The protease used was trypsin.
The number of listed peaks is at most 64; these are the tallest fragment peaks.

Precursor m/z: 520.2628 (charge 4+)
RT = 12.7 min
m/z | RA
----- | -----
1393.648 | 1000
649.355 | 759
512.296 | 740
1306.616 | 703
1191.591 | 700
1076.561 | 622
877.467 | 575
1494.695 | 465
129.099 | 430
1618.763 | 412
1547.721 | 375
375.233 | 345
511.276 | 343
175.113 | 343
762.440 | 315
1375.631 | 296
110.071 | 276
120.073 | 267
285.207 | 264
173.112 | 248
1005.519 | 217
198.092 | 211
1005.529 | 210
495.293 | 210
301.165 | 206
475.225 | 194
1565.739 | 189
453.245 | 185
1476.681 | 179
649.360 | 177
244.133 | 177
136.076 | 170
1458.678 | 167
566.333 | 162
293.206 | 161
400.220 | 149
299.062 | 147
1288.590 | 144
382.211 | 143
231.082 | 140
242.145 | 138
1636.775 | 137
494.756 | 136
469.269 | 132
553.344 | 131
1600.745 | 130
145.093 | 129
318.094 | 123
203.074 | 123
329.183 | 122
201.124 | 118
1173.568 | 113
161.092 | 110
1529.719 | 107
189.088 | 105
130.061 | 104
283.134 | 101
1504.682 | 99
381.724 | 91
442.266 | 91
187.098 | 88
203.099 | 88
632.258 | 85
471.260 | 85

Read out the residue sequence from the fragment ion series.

The precursor ion (m/z 520.2628, charge 4+) has a neutral mass of 2077.022 Da.

Beginning at water plus a proton (19.018), read the y ions from the C-terminus:
y ion 375.233: +356.215 = a gap, not read here
y ion 512.296: +137.063 = H
y ion 649.355: +137.059 = H
y ion 762.440: +113.085 = L/I
y ion 877.467: +115.027 = D
y ion 1005.519: +128.052 = Q
y ion 1076.561: +71.042 = A
y ion 1191.591: +115.030 = D
y ion 1306.616: +115.025 = D
y ion 1393.648: +87.032 = S
y ion 1494.695: +101.047 = T
y ion 1565.739: +71.044 = A
y ion 1636.775: +71.036 = A
Remaining mass between the last y ion and MH+: 441.25 = a gap, not read here

b ions in order from the N-terminus, measured from a proton (1.007):
b ion 329.183: +328.176 = a gap, not read here
b ion 442.266: +113.083 = L/I

These singly charged ions give only part of the sequence: (328.176 Da)LAATSDDAQDLHH(356.215 Da). L is written for L/I.

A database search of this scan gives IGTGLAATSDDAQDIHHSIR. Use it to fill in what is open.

328.176 = IGTG (calculated 328.175)
356.215 = SIR (calculated 356.217)
Its calculated mass is 2077.019 Da, and the precursor gives 2077.022.

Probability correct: 99%
Ion assignments: 375.233 = y3, 512.296 = y4, 649.355 = y5, 762.440 = y6, 381.724 = y6^2, 877.467 = y7, 1005.519 = y8, 1076.561 = y9, 1191.591 = y10, 1306.616 = y11, 1393.648 = y12, 1494.695 = y13, 1565.739 = y14, 1636.775 = y15, 329.183 = b4, 442.266 = b5, 494.756 = y8-17^2, 1173.568 = y10-18, 1375.631 = y12-18, 1476.681 = y13-18, 1547.721 = y14-18, 1618.763 = y15-18, 495.293 = b6-18, 566.333 = b7-18, 161.092 = int TS-28, 189.088 = int TS, 201.124 = int SI, 318.094 = int SDD, 110.071 = immonium H